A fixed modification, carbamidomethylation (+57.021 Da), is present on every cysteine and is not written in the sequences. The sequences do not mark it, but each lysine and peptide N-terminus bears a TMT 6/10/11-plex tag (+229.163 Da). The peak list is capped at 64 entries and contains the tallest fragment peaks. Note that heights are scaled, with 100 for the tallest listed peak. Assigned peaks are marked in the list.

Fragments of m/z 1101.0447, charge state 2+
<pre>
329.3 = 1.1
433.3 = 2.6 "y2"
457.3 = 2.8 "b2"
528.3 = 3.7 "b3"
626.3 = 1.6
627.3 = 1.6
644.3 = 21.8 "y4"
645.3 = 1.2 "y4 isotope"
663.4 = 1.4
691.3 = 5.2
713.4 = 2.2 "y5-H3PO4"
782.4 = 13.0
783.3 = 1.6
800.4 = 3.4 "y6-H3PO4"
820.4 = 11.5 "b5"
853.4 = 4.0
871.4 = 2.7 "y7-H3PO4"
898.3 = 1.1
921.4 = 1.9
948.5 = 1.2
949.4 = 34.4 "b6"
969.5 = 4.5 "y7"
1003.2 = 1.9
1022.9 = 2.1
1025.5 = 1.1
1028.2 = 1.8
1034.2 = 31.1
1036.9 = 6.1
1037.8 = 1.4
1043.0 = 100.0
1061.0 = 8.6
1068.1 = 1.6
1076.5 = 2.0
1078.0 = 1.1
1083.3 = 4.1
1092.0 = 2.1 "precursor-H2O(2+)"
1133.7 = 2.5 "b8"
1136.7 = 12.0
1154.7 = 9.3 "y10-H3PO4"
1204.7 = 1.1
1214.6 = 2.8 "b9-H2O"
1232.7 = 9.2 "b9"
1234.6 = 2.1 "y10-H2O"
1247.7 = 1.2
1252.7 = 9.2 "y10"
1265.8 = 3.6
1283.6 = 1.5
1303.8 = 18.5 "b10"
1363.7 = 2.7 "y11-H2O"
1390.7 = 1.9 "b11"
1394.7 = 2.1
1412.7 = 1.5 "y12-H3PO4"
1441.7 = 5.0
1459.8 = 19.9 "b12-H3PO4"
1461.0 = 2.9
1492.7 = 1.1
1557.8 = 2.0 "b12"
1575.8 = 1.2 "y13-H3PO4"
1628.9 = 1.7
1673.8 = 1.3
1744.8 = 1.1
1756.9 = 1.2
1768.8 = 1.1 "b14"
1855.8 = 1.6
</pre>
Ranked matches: {"VQAYEEPSVASS[Phospho]PNGK": "98%"}
Molecular formula: C87[13C]8H152N21[15N]2O34P | Precursor mass error: -3.2 ppm | Protein match: Ribonucleases P/MRP protein subunit POP1 (POP1, Q99575) | Measured neutral mass: 2200.075 Da | Residues the ladder does not order: V1-Q2, Y4-E5, P7-S8, P13-N14, G15-K16

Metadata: This sample is of Homo sapiens origin. Sample conditions: strain: HEK293T; material: cells; extract: phosphopeptide enrichment (Fe-NTA); fraction: 5. Proteins were digested with trypsin. Instrument = Orbitrap Fusion Lumos; fragmentation = CID. Expect fragment mass errors of up to 0.5 m/z.